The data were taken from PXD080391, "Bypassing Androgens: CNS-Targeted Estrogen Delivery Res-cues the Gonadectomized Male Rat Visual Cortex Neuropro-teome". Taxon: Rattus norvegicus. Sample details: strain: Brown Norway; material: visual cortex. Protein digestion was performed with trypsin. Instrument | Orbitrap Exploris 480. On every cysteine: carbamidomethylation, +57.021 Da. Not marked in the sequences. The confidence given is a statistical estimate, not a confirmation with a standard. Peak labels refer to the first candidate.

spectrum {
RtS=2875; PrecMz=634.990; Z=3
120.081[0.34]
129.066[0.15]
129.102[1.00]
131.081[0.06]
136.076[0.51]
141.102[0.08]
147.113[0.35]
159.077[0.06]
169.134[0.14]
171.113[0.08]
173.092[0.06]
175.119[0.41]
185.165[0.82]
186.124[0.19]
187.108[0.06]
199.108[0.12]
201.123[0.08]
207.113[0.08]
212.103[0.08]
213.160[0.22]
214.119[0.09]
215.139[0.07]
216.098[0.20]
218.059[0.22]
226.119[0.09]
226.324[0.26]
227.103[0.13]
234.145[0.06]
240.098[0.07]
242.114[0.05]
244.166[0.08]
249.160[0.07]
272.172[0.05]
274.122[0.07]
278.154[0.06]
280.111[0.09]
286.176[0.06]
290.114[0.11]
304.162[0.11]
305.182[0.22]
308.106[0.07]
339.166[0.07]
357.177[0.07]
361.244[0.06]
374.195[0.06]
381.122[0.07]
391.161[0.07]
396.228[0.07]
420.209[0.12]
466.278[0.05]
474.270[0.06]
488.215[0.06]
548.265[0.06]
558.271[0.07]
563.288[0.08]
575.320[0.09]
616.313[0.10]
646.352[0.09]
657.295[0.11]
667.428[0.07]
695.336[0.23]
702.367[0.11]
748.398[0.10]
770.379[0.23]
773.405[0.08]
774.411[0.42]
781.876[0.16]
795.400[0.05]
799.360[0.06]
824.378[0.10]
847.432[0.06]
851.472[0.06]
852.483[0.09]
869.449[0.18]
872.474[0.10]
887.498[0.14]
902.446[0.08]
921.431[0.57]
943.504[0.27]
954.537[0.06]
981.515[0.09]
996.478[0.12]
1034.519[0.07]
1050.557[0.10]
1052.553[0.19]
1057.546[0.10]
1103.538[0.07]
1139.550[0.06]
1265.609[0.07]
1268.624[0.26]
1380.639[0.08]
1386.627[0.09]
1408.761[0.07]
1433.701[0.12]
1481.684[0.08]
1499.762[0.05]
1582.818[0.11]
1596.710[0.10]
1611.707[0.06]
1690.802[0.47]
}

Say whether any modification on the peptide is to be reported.
Modifications to report: none.

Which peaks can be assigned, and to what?
147.113 → y1
305.182 → y3
420.209 → y4
548.265 → y5
695.336 → y6
824.378 → y7
921.431 → y8
1034.519 → y9
1433.701 → y13
781.876 → y14++
1690.802 → y15
902.446 → y16++
213.160 → b2
869.449 → b8
129.102 → y1-H2O
339.166 → y6-H2O++
185.165 → a2
391.161 → int. FQD
120.081 → imm(F)

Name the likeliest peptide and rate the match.
VIQEGRGELPEFQDGTK (confidence 99%)

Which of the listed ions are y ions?
y1, y3, y4, y5, y6, y7, y8, y9, y13, y14, y15 and y16.

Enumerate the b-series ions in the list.
b2 and b8.

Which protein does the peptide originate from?
AH receptor-interacting protein (Aip, Q5FWY5), residues 17 to 33.